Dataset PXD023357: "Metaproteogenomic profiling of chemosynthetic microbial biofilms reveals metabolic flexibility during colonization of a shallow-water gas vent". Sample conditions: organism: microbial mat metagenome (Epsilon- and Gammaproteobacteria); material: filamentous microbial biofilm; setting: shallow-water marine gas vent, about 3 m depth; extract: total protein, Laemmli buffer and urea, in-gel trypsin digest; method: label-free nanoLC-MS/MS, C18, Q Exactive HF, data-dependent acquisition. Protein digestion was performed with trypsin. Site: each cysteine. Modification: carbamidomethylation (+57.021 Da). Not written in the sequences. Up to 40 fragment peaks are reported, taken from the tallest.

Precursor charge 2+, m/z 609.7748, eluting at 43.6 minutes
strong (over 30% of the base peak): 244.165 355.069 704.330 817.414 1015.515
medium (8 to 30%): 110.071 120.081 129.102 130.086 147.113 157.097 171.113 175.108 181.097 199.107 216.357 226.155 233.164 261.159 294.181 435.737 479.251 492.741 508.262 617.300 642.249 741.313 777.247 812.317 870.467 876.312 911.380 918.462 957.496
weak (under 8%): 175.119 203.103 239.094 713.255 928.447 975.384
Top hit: SM[+15.9949]HCMNVVPK - good, 95%
Mass error: -0.4 ppm | Explained intensity: 35% | Cleavages seen: 5 of 9 | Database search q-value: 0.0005 | Observed mass: 1217.535 Da | Stretches of unproven order: S1-M2, H3-N6
Fragment assignments: 244.165 y2 | 129.102 y1-H2O | 226.155 y2-H2O | 147.113 y1 | 876.312 b7 | 812.317 b7-CH4SO | 130.086 y1-NH3 | 777.247 b6 | 110.071 immonium H | 492.741 y8++ | 911.380 b8-CH4SO | 975.384 b8